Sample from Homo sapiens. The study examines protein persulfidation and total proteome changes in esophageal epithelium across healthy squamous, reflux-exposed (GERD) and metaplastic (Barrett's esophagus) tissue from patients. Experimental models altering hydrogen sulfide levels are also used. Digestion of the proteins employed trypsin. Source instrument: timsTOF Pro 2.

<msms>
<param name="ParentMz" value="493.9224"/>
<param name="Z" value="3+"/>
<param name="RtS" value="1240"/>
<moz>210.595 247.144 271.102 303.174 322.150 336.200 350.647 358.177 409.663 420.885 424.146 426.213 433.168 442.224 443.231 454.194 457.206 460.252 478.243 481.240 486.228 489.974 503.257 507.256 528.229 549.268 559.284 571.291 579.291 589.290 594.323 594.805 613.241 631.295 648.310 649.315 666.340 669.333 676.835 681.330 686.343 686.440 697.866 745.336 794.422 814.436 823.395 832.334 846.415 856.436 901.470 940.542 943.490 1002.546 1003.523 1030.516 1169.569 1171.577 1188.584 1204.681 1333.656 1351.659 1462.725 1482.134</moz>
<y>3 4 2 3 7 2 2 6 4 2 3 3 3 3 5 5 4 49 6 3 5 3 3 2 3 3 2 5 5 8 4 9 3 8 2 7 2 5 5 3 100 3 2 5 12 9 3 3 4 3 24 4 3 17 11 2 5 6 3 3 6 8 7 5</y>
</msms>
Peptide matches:
1. KYWTSKPEPSTR	99%
Modified residues: none | Monoisotopic mass: 1478.7518 Da | Mass error: -4.3 ppm | Intensity explained: 58% | Cleavages seen: 9 of 11 | Precursor neutral mass: 1478.745 Da | Stretches of unproven order: S10-R12
Annotated peaks:
- y6, 686.343
- y4, 460.252
- y8, 901.470
- b6, 794.422
- y7, 814.436
- y10++, 594.805
- y11, 1351.659
- y5, 589.290
- y11-H2O, 1333.656
- y10-NH3, 1171.577
- b3, 478.243
- y5-H2O, 571.291
- y4-NH3, 443.231
- b4, 579.291
- int. WTSK, 503.257
- y10, 1188.584
- b9++, 559.284
- b5-H2O, 648.310